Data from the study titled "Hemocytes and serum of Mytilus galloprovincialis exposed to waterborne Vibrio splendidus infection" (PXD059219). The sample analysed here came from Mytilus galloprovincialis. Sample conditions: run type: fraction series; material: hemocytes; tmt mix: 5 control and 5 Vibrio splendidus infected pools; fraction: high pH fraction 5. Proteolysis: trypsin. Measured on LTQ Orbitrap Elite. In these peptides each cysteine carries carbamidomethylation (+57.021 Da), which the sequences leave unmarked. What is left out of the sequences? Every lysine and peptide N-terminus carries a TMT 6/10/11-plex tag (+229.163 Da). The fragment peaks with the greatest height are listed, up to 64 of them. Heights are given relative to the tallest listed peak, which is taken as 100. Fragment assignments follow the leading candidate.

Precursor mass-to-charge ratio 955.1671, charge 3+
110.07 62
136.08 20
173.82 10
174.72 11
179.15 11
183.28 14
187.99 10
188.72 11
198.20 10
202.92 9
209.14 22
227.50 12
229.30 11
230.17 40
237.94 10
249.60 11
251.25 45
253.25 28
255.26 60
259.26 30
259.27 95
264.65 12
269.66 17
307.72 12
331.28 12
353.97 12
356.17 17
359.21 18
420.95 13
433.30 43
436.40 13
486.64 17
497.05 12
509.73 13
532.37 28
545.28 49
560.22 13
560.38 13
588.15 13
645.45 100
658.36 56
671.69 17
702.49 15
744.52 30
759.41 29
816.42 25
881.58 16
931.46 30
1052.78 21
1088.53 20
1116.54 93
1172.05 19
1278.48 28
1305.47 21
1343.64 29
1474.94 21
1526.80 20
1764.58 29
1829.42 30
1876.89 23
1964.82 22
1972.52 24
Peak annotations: 433.30 is y2, 532.37 is y3, 645.45 is y4, 744.52 is y5, 881.58 is y6, 359.21 is b1, 545.28 is b3, 658.36 is b4, 759.41 is b5, 816.42 is b6, 931.46 is b7, 1116.54 is b9, 1088.53 is a9, 356.17 is int. FAH, 110.07 is immonium H, 136.08 is immonium Y, 230.17 is whole tag
Suggested sequence: EADLTGDGQINYEEFAHVLVGK
Confidence: very strong
Calculated mass: 2862.4805 Da
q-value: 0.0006
Order taken from the database: A2-D3, G8-Q9, I10-A16, G21-K22